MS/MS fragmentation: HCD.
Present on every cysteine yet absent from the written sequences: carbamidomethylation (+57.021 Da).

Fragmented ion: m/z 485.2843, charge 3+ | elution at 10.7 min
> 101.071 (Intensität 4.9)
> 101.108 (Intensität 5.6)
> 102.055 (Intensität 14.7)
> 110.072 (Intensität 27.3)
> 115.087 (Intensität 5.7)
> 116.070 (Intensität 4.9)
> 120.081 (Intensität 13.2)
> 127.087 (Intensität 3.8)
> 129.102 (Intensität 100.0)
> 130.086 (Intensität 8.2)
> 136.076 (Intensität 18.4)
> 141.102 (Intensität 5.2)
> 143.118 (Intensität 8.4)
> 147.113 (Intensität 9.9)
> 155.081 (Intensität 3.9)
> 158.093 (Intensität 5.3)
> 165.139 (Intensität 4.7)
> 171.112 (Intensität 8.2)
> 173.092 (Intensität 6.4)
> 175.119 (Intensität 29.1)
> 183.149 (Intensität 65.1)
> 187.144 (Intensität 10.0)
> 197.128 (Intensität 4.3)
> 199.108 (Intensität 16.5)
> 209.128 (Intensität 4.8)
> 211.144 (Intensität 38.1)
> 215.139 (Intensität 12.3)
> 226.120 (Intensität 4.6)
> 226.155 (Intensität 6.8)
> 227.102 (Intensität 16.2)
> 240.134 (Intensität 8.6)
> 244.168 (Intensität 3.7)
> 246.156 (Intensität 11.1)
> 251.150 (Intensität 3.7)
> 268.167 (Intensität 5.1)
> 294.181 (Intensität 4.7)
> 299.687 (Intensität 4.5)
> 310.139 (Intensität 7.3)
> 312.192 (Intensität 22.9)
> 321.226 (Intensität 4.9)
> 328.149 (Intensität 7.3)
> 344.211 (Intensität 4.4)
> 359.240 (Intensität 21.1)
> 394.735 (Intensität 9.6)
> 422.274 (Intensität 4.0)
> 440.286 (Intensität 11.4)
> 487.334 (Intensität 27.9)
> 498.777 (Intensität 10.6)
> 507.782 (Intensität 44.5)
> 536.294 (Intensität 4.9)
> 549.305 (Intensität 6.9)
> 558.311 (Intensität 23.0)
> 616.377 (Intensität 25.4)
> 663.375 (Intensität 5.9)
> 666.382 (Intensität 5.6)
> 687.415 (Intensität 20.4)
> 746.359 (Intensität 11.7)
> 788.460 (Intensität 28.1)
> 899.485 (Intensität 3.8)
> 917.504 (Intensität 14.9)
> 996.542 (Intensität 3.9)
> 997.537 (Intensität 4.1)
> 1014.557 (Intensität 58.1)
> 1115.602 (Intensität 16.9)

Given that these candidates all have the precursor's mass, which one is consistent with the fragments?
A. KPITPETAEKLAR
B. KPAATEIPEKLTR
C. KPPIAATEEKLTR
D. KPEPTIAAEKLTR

A, namely KPITPETAEKLAR. b and y ions with a match: 19 for A, 3 for B, 3 for C and 6 for D.

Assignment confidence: near certain, 99%
Peak annotations: int(PI-CO) (183.149); y9 (1014.557); y9++ (507.782); int(PI) (211.144); y1 (175.119); y7 (788.460); y4 (487.334); y5 (616.377); y10++ (558.311); int(PIT) (312.192); y3 (359.240); y6 (687.415); y10 (1115.602); int(TP) (199.108); int(PE) (227.102); y8 (917.504); imm(E) (102.055); int(IT) (215.139); b4 (440.286); y2 (246.156); y9-H2O++ (498.777); int(IT-CO) (187.144); y7++ (394.735); int(TP-CO) (171.112); int(TPE-H2O) (310.139); int(TPE) (328.149); y10-H2O++ (549.305); b2 (226.155); int(TA) (173.092); y12++ (663.375); b6 (666.382); a1 (101.108); y1-NH3 (158.093); b3-H2O (321.226); b2-NH3 (209.128); int(PIT-H2O) (294.181); y5-H2O++ (299.687); y6++ (344.211); int(IT-H2O) (197.128); y9-NH3 (997.537); b4-H2O (422.274); y9-H2O (996.542); int(TA-H2O) (155.081); y4++ (244.168)